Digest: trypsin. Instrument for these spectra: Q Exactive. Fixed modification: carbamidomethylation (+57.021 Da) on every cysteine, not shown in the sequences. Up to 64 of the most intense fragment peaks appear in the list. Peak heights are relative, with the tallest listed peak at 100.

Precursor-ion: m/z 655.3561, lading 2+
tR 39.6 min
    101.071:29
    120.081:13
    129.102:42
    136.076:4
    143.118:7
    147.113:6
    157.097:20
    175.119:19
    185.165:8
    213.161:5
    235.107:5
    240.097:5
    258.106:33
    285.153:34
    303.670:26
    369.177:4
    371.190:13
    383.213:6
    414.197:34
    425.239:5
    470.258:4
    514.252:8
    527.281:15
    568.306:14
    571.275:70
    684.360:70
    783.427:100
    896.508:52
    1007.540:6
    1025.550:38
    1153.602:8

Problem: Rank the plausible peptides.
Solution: GVQEIVIGMAHR
P(correct): 99%
Not ruled out: none in contention

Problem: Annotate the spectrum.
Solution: {"y7": 783.43, "y6": 684.36, "y5": 571.28, "y8": 896.51, "a2": 129.10, "y9": 1025.55, "b3": 285.15, "b4": 414.20, "internal QE": 258.11, "Imm-Q": 101.07, "b2": 157.10, "y1": 175.12, "b5": 527.28, "b11^2": 568.31, "internal QEI": 371.19, "y10": 1153.60, "y4": 514.25, "internal IV-28": 185.17, "y3": 383.21, "y9-18": 1007.54, "internal IV": 213.16, "internal QE-18": 240.10, "internal VQEI": 470.26}

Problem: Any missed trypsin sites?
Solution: Count: 0.

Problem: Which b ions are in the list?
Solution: b2, b3, b4, b5 and b11.

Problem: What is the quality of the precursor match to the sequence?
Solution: Theory gives m/z 655.3559; the error is then +0.3 ppm.

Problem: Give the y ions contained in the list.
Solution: y1, y3, y4, y5, y6, y7, y8, y9 and y10.